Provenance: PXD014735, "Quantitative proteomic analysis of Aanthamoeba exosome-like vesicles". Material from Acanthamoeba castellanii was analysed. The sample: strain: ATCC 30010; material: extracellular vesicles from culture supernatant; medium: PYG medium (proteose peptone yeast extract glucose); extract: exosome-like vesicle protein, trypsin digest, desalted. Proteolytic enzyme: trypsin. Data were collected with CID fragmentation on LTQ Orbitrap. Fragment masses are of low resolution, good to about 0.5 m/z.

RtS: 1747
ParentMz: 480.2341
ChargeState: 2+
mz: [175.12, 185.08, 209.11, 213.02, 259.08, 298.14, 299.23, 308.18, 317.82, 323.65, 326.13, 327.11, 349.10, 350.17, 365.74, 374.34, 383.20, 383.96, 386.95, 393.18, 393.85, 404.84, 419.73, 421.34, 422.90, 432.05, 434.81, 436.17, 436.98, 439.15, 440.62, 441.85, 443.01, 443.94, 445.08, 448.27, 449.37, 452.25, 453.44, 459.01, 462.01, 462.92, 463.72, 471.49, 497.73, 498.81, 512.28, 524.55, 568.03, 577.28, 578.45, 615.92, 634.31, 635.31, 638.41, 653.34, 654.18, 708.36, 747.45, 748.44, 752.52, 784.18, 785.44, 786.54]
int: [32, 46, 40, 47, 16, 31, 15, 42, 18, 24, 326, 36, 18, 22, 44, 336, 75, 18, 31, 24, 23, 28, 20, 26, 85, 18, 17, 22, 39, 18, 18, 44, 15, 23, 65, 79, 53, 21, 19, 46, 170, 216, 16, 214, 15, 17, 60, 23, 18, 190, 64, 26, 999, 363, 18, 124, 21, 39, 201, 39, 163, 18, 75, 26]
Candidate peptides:
* DPIGEC(cam)LR - 0.99
Elemental formula: C39H66N12O14S
Calculated mass: 958.4542 Da
Bonds covered: 6 of 7
Precursor neutral mass: 958.454 Da
Peptide ends: one end was not made by the enzyme
Peaks accounted for:
175.12: y1
448.27: y3
577.28: y4
634.31: y5
747.45: y6
374.34: y6 2+
422.90: y7 2+
213.02: b2
326.13: b3
383.20: b4
512.28: b5
785.44: b7
308.18: b3-H2O
185.08: a2
298.14: a3
471.49: p-H2O 2+
578.45: y4 isotope
635.31: y5 isotope
748.44: y6 isotope
786.54: b7 isotope